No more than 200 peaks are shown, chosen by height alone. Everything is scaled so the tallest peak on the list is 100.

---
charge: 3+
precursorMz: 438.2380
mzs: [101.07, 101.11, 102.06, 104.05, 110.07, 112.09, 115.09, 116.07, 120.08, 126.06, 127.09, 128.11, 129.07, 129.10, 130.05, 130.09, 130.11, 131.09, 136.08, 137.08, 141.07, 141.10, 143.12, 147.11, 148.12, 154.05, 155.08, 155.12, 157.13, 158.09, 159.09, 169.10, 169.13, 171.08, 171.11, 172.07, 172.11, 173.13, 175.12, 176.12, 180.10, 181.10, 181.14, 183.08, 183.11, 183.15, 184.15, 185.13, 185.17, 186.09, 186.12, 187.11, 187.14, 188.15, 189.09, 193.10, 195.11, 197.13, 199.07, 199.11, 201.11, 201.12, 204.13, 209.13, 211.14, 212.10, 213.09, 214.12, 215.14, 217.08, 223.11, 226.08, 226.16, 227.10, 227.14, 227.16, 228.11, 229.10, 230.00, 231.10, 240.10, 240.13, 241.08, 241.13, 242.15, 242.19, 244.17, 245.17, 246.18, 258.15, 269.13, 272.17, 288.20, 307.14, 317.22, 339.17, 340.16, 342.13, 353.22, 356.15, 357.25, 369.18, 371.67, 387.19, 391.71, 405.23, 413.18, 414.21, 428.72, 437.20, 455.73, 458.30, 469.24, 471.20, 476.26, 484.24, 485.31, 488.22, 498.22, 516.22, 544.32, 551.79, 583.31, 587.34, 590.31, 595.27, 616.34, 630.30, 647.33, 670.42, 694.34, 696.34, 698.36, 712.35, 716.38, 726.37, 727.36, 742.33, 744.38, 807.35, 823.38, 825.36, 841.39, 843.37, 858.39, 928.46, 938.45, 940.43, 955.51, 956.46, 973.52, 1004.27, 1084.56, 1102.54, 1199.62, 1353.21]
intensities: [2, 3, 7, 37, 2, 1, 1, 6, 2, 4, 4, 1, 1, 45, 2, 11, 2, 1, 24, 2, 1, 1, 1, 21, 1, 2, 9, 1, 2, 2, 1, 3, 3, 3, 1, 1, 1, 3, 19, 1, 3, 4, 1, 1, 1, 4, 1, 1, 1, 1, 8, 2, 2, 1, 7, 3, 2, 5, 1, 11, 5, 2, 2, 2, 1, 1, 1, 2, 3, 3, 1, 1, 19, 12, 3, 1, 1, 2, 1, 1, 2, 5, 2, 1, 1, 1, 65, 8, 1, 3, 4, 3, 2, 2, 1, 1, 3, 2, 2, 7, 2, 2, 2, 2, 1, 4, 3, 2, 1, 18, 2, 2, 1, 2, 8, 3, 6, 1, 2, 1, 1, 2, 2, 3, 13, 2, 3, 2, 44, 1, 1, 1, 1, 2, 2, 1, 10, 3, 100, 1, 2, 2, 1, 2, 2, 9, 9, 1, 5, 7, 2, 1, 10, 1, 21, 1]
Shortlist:
- LPEEKEETIPK (near certain)
Molecular formula: C58H97N13O21 | Calculated monoisotopic mass: 1311.6922 Da | Intensity explained: 36% | Bonds covered: 9 of 10 | Protein: HEAT repeat-containing protein 1 (HEATR1, Q9H583) | Taxon: Homo sapiens | Observed mass: 1311.692 Da | Order taken from the database: E4-K5
Ions assigned:
101.11: immonium K
102.06: immonium E
129.10: y1-H2O
130.09: y1-NH3
130.11: y1-H2O isotope
131.09: y1-NH3 isotope
147.11: y1
148.12: y1 isotope
183.15: a2
184.15: a2 isotope
211.14: b2
226.16: y2-H2O
227.14: y2-NH3
227.16: y2-H2O isotope
244.17: y2
245.17: y2 isotope
246.18: y2 2nd isotope
356.15: int. PEE
357.25: y3
369.18: int. EEK-H2O
387.19: int. EEK
458.30: y4
484.24: int. PEEK
551.79: y9++
587.34: y5
698.36: y6-H2O
716.38: y6
726.37: b6
742.33: int. PEEKEE
928.46: a8
938.45: b8-H2O
955.51: y8-H2O
956.46: b8
973.52: y8
1084.56: y9-H2O
1199.62: y10

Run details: Source organism: Homo sapiens. Experimental condition: strain: HCT116 RAD21-mAID-mClover OsTIR1; material: chromatin-bound protein immunoprecipitate. Enzymatic digestion was performed using trypsin. Recorded on Q Exactive. Fragment m/z values are singly charged equivalents where a charge could be assigned, and as recorded otherwise.